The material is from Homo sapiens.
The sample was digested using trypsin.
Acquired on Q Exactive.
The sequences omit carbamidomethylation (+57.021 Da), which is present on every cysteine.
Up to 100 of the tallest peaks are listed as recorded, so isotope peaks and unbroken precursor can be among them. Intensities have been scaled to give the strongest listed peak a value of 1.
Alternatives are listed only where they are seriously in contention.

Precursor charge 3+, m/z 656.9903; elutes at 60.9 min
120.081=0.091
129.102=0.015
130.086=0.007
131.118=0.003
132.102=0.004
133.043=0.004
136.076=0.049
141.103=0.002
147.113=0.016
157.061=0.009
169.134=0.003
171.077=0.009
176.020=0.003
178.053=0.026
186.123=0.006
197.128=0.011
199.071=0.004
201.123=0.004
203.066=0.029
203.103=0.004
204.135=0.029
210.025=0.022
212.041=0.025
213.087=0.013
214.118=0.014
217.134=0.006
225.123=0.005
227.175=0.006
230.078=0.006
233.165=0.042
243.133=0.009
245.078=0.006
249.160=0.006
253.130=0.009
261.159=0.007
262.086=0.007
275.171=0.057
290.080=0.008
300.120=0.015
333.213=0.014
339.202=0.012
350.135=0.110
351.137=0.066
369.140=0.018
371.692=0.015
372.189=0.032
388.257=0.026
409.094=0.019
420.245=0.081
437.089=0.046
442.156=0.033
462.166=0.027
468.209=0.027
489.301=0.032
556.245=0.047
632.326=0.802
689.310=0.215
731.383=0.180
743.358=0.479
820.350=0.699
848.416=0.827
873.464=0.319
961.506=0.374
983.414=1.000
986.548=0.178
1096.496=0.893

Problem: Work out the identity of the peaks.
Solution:
y1-H2O 129.102
y1-NH3 130.086
imm(Y) 136.076
y1 147.113
b2 186.123
int DS 203.066
int PD 213.087
int LI 227.175
int PDS 300.120
y3 333.213
int IQP 339.202
y7-H2O 2+ 371.692
b4 372.189
y4 420.245
y6 632.326
b7 689.310
y7-NH3 743.358
b8 820.350
y8 873.464
b9 983.414
y9 986.548
b10 1096.496

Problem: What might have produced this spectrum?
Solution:
1. KGGETSEMYLIQPDSSVK, 99%

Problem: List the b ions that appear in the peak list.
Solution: b2, b4, b7, b8, b9 and b10.